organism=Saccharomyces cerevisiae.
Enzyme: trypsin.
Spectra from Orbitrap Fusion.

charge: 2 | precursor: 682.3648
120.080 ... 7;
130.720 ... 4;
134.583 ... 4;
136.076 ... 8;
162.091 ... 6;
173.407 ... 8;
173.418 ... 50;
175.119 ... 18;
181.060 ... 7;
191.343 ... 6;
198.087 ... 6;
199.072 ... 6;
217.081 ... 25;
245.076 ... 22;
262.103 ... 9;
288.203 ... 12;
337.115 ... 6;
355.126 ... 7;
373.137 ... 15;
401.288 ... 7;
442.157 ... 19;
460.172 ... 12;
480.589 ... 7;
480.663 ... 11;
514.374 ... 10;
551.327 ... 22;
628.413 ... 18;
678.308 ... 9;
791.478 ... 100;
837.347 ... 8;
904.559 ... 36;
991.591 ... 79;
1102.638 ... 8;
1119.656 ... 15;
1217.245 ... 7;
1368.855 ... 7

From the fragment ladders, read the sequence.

The precursor, m/z 682.3648 with charge state 2+, has neutral mass 1362.715 Da.

y series from the C-terminal end, starting value H2O + H+ (19.018):
y1 175.119: +156.101 = R
y2 288.203: +113.084 = L/I
y3 401.288: +113.085 = L/I
y4 514.374: +113.086 = L/I
y5 628.413: +114.039 = N
y6 791.478: +163.065 = Y
y7 904.559: +113.081 = L/I
y8 991.591: +87.032 = S
y9 1119.656: +128.065 = Q
What remains between the final y ion and the whole peptide (MH+)? 244.07 = a gap that could be D + E

With a proton (1.007) as the starting point, the b ladder from the N-terminus reads:
b2 245.076: +244.069 = a gap that could be D + E, or M(+15.99) + P
b3 373.137: +128.061 = Q
b4 460.172: +87.035 = S

Combined: [gap 244.069]QSLYNLLLR. These steps give only the mass of each gap. Any L could be I.

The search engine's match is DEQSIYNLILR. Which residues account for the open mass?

244.069 Da is DE, whose residues add up to 244.070.
Its calculated mass is 1362.714 Da, and the precursor gives 1362.715.

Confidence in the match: confident
Ion assignments: 175.12 (y_1); 288.20 (y_2); 401.29 (y_3); 514.37 (y_4); 628.41 (y_5); 791.48 (y_6); 904.56 (y_7); 991.59 (y_8); 1119.66 (y_9); 245.08 (b_2); 373.14 (b_3); 460.17 (b_4); 1102.64 (y_9-NH3); 551.33 (y_9-H2O²⁺); 355.13 (b_3-H2O); 442.16 (b_4-H2O); 217.08 (a_2); 136.08 (imm(Y))